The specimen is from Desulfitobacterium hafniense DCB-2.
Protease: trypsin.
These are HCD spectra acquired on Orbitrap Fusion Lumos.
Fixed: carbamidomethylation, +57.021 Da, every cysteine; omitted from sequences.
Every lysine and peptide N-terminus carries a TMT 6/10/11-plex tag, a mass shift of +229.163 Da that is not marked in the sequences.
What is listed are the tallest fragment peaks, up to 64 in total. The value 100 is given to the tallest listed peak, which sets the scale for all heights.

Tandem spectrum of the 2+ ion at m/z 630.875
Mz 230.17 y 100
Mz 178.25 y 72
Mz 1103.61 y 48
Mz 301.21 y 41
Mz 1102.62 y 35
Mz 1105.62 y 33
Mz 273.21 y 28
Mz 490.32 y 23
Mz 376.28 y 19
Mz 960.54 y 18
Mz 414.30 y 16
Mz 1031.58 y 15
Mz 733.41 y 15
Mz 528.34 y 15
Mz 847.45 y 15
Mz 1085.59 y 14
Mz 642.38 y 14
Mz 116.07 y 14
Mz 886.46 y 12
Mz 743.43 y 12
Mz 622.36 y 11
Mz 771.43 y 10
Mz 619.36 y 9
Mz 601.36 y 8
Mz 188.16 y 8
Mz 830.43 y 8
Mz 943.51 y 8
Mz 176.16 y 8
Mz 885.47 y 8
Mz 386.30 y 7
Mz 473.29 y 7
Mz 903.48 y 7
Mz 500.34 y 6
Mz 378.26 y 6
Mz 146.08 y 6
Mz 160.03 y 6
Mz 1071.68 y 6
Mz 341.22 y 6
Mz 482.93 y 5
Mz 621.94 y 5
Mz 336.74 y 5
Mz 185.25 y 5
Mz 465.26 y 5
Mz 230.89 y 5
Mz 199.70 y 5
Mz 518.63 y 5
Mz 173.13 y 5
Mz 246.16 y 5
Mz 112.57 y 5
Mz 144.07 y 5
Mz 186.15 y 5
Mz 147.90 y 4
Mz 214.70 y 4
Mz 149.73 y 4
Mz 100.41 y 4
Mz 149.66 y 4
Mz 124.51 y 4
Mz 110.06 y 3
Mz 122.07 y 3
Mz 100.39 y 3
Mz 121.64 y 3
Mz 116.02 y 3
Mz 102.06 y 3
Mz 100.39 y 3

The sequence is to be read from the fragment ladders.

The precursor has m/z 630.875 and charge 2+, which gives a neutral mass of 1259.735 Da.

y series from the C-terminal end, starting value H2O + H+ (19.018):
y1 376.28: +357.26 = K(+229.16)
y2 490.32: +114.04 = N
y3 619.36: +129.04 = E
y4 733.41: +114.05 = N
y5 847.45: +114.04 = N
y6 960.54: +113.09 = L/I
From the last y ion up to MH+: 300.20 = A with the terminal +229.16

b fragments, read from the N-terminus, starting with one proton (1.007):
b1 301.21: +300.20 = A with the terminal +229.16
b2 414.30: +113.09 = L/I
b3 528.34: +114.04 = N
b4 642.38: +114.04 = N
b5 771.43: +129.05 = E
b6 885.47: +114.04 = N
Remaining mass between the last b ion and MH+ - H2O: 357.26 = K(+229.16)

Assigned peptide ALNNENK, theoretical mass 1259.724 Da. The mass differences alone cannot distinguish L from I.

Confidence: 99%
Peak annotations:
mz,ion
376.28,y1
490.32,y2
619.36,y3
733.41,y4
847.45,y5
960.54,y6
301.21,b1
414.30,b2
528.34,b3
642.38,b4
771.43,b5
885.47,b6
473.29,y2-NH3
601.36,y3-H2O
830.43,y5-NH3
943.51,y6-NH3
273.21,a1
386.30,a2
500.34,a3
743.43,a5
622.36,precursor-NH3++
102.06,imm E
230.17,cleaved tag